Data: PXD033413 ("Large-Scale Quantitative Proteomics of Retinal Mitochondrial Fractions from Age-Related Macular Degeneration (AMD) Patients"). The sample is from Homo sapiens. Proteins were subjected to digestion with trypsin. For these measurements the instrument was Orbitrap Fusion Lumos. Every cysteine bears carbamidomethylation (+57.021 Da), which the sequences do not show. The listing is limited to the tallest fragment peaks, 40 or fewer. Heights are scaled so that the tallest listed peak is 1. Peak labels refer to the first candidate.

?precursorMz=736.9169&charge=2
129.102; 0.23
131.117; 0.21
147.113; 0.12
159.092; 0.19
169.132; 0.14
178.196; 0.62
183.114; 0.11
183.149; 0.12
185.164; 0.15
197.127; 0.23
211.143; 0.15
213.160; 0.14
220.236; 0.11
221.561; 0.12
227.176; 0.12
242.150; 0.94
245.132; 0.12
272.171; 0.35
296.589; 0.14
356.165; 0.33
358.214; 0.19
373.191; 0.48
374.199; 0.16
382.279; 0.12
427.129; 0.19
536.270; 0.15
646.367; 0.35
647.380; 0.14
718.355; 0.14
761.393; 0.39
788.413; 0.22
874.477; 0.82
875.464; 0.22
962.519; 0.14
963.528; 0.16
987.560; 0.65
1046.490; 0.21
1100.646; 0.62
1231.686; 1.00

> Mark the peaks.
272.171: y2 +PR
646.367: y5 +NFI
761.393: y6 +D
874.477: y7 +I
987.560: y8 +I
1100.646: y9 +L
1231.686: y10 +M
242.150: b2 +LQ
373.191: b3 +M
356.165: b3-NH3
183.149: int(IP-CO)
211.143: int(IP)
227.176: int(LI)
245.132: int(ML)
358.214: int(MLI)

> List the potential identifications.
LQMLIIDNFIPR
Chance of being right: 99%

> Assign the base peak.
That peak, m/z 1231.686, is y10: the last 10 residues (MLIIDNFIPR), charge 1+.

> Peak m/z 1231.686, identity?
At m/z 1231.686: y10, corresponding to the last 10 residues (MLIIDNFIPR), charge 1+.

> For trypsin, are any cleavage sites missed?
The peptide contains none.

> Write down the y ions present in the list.
y2, y5, y6, y7, y8, y9 and y10.